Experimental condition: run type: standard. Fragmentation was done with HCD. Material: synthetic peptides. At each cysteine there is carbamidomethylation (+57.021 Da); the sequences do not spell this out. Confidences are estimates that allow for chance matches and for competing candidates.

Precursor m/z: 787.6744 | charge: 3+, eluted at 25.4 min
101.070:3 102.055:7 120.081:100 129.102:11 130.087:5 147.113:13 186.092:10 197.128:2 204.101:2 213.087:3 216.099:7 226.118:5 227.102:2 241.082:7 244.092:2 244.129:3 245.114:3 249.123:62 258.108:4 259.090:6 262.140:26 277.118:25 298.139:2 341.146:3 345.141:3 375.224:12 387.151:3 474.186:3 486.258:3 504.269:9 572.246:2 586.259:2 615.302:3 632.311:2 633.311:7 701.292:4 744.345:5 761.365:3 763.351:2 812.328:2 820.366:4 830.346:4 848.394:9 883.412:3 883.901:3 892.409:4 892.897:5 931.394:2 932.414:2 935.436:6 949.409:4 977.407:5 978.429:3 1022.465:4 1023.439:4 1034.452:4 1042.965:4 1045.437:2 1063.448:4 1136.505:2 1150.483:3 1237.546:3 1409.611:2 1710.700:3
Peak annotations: 101.070 is Imm-Q | 102.055 is Imm-E | 120.081 is Imm-F | 129.102 is y1-H2O | 130.087 is y1-NH3 | 147.113 is y1 | 216.099 is internal TN | 241.082 is internal EE-H2O | 244.092 is internal DQ | 244.129 is y2-H2O | 245.114 is y2-NH3 | 249.123 is a2 | 258.108 is internal QE | 259.090 is internal EE | 262.140 is y2 | 277.118 is b2 | 345.141 is internal SQE | 375.224 is y3 | 387.151 is internal QEE | 474.186 is internal SQEE | 486.258 is y4-H2O | 504.269 is y4 | 615.302 is y5-H2O | 633.311 is y5 | 744.345 is y6-NH3 | 761.365 is y6 | 848.394 is y7 | 883.412 is y15-H2O^2+ | 883.901 is y15-NH3^2+ | 892.409 is y15^2+ | 935.436 is y8 | 977.407 is b8 | 978.429 is y17^2+ | 1022.465 is y9 | 1034.452 is y18-NH3^2+ | 1042.965 is y18^2+ | 1136.505 is y10 | 1237.546 is y11 | 1710.700 is b15-H2O
Rank 1: FEEGDQRDFTNSSSQEEIDK 0.99
Modified residues: none
Elemental formula: C97H145N27O42
Precursor mass error: -1.1 ppm
Matched intensity: 83%
Backbone bonds with an ion: 15 of 19
Precursor neutral mass: 2360.001 Da
Order not shown by the fragments: F1-E2, G4-D5, Q6-D8